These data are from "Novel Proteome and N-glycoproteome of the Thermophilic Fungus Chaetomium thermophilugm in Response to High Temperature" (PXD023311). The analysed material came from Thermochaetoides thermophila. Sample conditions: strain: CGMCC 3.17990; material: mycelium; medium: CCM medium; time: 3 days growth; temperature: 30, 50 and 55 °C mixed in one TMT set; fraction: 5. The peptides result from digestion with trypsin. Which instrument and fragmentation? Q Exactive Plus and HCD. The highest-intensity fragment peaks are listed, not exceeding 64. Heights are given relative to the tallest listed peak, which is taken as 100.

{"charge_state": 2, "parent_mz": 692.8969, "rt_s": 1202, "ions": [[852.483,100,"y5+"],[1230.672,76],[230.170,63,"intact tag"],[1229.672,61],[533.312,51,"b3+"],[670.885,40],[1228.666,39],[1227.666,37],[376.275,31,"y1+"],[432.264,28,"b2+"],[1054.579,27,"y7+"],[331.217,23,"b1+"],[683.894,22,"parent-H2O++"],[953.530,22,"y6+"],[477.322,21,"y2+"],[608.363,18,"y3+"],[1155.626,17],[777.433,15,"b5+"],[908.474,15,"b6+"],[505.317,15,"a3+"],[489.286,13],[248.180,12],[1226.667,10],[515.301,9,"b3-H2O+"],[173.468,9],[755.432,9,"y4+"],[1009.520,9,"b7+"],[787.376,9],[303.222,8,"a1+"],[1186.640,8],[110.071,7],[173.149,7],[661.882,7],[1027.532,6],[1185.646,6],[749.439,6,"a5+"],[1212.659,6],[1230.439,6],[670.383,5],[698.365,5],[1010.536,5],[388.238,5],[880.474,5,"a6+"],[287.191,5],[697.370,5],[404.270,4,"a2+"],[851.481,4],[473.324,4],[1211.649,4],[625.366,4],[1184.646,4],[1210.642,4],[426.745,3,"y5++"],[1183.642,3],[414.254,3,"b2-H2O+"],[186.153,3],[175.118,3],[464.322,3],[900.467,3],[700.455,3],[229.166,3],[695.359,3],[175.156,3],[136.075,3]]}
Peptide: [TMT6plex]-TTTPFMTK[TMT6plex]
Confidence: 0.99
Mods: a TMT 6/10/11-plex tag on the N-terminus and a TMT 6/10/11-plex tag on K8; Formula: C57[13C]8H107N11[15N]2O17S; Precursor error: -3.3 ppm; Intensity explained: 52%; Cleavages seen: 7 of 7; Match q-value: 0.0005; Source protein: Uncharacterized protein (CTHT_0069410, G0SHB3); Order not shown by the fragments: none